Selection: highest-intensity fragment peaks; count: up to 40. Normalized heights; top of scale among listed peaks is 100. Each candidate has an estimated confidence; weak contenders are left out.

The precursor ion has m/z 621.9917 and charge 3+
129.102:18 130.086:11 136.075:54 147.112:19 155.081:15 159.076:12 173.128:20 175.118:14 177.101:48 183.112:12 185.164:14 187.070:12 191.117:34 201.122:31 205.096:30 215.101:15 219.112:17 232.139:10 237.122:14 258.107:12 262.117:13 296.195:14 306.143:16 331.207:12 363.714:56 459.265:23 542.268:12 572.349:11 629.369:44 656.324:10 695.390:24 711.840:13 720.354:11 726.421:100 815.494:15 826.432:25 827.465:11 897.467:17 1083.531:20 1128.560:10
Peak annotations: 175.118 -> y1, 191.117 -> a2, 219.112 -> b2, 232.139 -> y2, 306.143 -> internal FTG, 331.207 -> y3, 363.714 -> y7^2+, 459.265 -> y4, 572.349 -> y5, 629.369 -> y6, 726.421 -> y7, 827.465 -> y8, 1128.560 -> y11
Peptide matches:
* AFTGFIVDADTPGIQVGR, probability 0.99
PTMs: none
Chemical formula: C84H130N22O26
Intensity explained: 41%
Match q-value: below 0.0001
From protein: Medium-chain specific acyl-CoA dehydrogenase, mitochondrial (ACADM, A0A671WIF2)
Protein positions: 239-256
Neutral mass: 1862.953 Da
Order taken from the database: A1-F2, T3-V7, D8-D10
Further peaks fit a co-eluting peptide: GFGFVTYSSVQEVDAAMSARPHK (4+, m/z 621.80): 147.112 -> y1, 205.096 -> b2, 262.117 -> b3, 695.390 -> y6, 826.432 -> y7, 897.467 -> y8, 1083.531 -> y10

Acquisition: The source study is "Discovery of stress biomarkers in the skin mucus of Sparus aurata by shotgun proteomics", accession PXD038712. Species sampled: Sparus aurata. The sample was digested using trypsin. Instrument | Q Exactive.